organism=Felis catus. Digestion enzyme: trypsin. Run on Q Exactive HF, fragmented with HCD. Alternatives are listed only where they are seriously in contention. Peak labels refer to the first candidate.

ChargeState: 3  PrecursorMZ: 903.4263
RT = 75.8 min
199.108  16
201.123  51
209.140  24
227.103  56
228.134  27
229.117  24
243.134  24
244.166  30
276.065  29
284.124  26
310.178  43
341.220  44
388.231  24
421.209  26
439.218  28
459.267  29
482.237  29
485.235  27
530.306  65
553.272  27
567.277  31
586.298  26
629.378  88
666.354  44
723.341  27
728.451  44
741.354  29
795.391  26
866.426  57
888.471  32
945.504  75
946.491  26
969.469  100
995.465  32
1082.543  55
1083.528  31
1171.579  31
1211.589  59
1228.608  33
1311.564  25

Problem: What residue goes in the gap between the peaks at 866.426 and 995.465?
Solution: Measured gap 129.039 versus residue mass 129.043: a match to glutamate (E).

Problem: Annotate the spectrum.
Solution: internal-SL = 201.123, internal-VQ = 228.134, internal-LD = 229.117, internal-LE = 243.134, y2 = 310.178, y3-H2O = 421.209, y3 = 439.218, b5 = 482.237, b10 2+ = 485.235, b6 = 553.272, y4 = 567.277, y5 = 666.354, b8-H2O = 723.341, b8 = 741.354, y6 = 795.391, y7 = 866.426, b10 = 969.469, y8 = 995.465, b11 = 1082.543, b12 = 1211.589, y11 = 1311.564

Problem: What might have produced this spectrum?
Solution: VGSHTATSLDLEWDNSEAEVQEYK
Conf.: 0.99

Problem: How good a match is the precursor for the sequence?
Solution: Against the calculated m/z of 903.4156, the error is +11.9 ppm.

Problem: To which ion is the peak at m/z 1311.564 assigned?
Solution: m/z 1311.564 is due to y11, that is, the last 11 residues (DNSEAEVQEYK), charge 1+.

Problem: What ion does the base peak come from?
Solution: mz=969.469; ion=b10; description=the first 10 residues (VGSHTATSLD), charge 1+